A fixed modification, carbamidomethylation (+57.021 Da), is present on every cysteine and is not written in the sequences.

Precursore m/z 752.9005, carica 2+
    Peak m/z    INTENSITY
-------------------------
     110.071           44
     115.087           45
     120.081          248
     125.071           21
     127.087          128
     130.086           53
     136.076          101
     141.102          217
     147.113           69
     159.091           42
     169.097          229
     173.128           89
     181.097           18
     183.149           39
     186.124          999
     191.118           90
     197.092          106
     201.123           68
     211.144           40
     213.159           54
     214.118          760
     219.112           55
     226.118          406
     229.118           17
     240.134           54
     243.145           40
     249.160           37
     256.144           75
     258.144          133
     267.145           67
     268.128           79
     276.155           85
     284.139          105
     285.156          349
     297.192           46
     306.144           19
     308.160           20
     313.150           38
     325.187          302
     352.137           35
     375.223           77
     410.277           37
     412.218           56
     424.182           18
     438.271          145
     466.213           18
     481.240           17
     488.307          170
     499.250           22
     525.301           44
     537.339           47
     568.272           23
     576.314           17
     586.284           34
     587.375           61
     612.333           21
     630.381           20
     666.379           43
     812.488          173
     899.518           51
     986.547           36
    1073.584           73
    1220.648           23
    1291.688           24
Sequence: NVAFSSSPQVLVEK
Conf.: 0.99
Lower-ranked matches: none
Modifications: none
Monoisotopic mass: 1503.7933 Da
Mass error: -4.6 ppm
Cleavage: one end was not made by the enzyme
Assignments: 186.124 -> a2, 214.118 -> b2, 226.118 -> int. PQ, 285.156 -> b3, 325.187 -> int. PQV, 120.081 -> immonium F, 812.488 -> y7, 488.307 -> y4, 438.271 -> int. PQVL, 258.144 -> y2-H2O, 197.092 -> b2-NH3, 191.118 -> int. AF-CO, 276.155 -> y2, 268.128 -> b3-NH3, 375.223 -> y3, 1073.584 -> y10, 147.113 -> y1, 201.123 -> int. VE-CO, 267.145 -> b3-H2O, 587.375 -> y5, 412.218 -> int. SPQV, 219.112 -> int. AF, 213.159 -> int. VL, 130.086 -> y1-NH3, 899.518 -> y8, 537.339 -> int. PQVLV, 666.379 -> int. PQVLVE, 313.150 -> int. SPQ, 986.547 -> y9, 1291.688 -> y12, 1220.648 -> y11, 306.144 -> int. AFS, 229.118 -> int. VE

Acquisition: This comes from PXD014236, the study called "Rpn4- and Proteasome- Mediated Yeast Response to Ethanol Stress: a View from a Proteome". Sample from Saccharomyces cerevisiae. Recorded for this sample: medium: YPD. Cleaved with trypsin. What were the spectra measured on? Q Exactive HF.